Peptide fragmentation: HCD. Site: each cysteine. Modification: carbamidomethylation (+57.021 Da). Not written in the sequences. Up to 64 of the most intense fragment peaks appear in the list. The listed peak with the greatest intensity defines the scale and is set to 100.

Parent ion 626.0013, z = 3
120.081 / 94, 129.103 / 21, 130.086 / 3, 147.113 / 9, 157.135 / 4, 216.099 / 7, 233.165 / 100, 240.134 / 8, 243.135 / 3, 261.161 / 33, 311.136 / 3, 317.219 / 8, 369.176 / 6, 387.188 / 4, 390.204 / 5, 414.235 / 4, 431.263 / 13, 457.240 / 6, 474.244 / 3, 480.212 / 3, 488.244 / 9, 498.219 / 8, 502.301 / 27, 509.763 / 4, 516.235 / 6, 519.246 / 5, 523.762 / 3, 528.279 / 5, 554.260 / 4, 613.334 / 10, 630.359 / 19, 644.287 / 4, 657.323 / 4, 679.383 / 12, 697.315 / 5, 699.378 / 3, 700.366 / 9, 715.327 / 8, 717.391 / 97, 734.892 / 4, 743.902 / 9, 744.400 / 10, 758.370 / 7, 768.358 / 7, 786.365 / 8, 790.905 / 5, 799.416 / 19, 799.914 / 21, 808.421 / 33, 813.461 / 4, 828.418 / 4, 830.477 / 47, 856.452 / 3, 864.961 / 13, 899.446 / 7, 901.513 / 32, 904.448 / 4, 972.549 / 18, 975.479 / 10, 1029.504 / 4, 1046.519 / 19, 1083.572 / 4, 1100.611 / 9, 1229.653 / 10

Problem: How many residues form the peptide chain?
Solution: 17 residues in total.

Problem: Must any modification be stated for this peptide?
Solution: Nope.

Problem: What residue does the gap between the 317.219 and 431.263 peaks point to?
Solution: Gap 114.044: asparagine (N), residue mass 114.043.

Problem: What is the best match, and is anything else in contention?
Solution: FLEEKEQAALSQANGIK (confident)

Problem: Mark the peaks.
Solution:
- 120.08: immonium F
- 129.10: y1-18
- 130.09: y1-17
- 147.11: y1
- 216.10: int(SQ)
- 233.17: a2
- 243.14: int(LE)
- 261.16: b2
- 317.22: y3
- 369.18: int(EEK-18)
- 387.19: int(EEK)
- 390.20: b3
- 414.24: y4-17
- 431.26: y4
- 457.24: int(KEQA)
- 488.24: b8^2
- 502.30: y5
- 516.24: int(EEKE)
- 519.25: b4
- 523.76: b9^2
- 613.33: y6-17
- 630.36: y6
- 679.38: y13^2
- 699.38: y7-18
- 700.37: y7-17
- 717.39: y7
- 734.89: y14-18^2
- 743.90: y14^2
- 744.40: y14^2 M+1
- 758.37: b6-18
- 799.42: y15-18^2
- 799.91: y15-17^2
- 808.42: y15^2
- 830.48: y8
- 864.96: y16^2
- 901.51: y9
- 904.45: b7
- 972.55: y10
- 975.48: b8
- 1046.52: b9
- 1100.61: y11
- 1229.65: y12

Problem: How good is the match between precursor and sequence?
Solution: The theoretical value, m/z 625.9985, yields a relative error of +4.4 ppm.

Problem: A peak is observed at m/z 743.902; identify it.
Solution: m/z 743.902, ion y14^2, the last 14 residues (EKEQAALSQANGIK), charge 2+.

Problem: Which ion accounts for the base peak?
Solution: m/z 233.165 = a2; the first 2 residues (FL), charge 1+, minus CO.

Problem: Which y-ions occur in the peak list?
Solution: y1, y3, y4, y5, y6, y7, y8, y9, y10, y11, y12, y13, y14, y15 and y16.